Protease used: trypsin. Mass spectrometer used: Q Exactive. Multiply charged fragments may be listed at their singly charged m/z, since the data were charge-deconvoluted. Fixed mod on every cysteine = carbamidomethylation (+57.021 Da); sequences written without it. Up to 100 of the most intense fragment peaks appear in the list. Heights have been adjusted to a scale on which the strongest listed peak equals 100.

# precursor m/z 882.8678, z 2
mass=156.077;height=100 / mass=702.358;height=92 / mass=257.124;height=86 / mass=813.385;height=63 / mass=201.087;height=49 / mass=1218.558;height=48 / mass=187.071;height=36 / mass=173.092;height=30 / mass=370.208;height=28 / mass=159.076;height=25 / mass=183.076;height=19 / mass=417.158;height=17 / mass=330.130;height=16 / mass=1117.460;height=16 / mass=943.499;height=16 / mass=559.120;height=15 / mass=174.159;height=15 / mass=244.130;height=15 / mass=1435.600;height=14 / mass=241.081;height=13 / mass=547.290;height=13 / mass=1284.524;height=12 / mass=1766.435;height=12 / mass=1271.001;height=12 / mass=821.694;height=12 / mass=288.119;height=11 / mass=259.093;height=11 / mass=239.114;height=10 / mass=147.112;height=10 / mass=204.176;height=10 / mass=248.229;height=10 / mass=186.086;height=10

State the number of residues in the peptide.
Residue count: 15.

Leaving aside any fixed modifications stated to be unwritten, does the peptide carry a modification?
No modification to report.

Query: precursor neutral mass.
The expression (m/z − 1.00728) × 2 evaluates to 1763.721 Da.

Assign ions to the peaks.
156.08 [y1]; 159.08 [internal-EG-CO]; 173.09 [a2]; 183.08 [b2-H2O]; 186.09 [internal-QG]; 187.07 [internal-EG]; 201.09 [b2]; 239.11 [y2-H2O]; 257.12 [y2]; 330.13 [b3]; 370.21 [y3]; 702.36 [y6]; 813.39 [y7-NH3]; 943.50 [y8]; 1218.56 [y10]; 1435.60 [y12]

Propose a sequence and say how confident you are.
EAEGCDCLQGFQLTH
Assignment confidence: 0.99
Next best: none